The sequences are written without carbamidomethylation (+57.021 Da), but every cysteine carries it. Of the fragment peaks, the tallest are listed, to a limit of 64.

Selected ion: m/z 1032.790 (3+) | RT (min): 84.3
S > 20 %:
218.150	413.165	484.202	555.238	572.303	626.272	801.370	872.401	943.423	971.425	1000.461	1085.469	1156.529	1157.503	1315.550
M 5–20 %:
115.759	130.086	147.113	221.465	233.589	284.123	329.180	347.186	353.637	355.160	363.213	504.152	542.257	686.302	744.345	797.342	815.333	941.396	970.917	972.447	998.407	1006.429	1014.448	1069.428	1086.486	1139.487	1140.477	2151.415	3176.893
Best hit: AAEAGAASGEQAAAPGEEAAAGEEGAAGGDPQEAK - fairly confident, 90%
Elemental formula: C124H194N38O55 | Intensity explained: 75% | Bond coverage: 16 of 34 | Taxon: Homo sapiens
Fragment assignments:
572.30: y5
801.37: y8
1156.53: b14
872.40: y9
1000.46: y11
1085.47: b13
555.24: internal-PGEEAA
484.20: internal-PGEEA
413.17: internal-PGEE
218.15: y2
943.42: b11
1315.55: y14
970.92: y21++
355.16: internal-PQE
542.26: b7
284.12: internal-PGE
329.18: y3-H2O
1139.49: b14-NH3
147.11: y1
1014.45: b12
686.30: b9
744.35: y7
797.34: b10-H2O
1006.43: y22++
815.33: b10
347.19: y3
130.09: y1-NH3

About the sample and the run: The sample was obtained from Homo sapiens. Recorded for this sample: material: colorectal tissue, microdissected cells (FFPE); clinical group: normal mucosa. Fragmentation was carried out by HCD.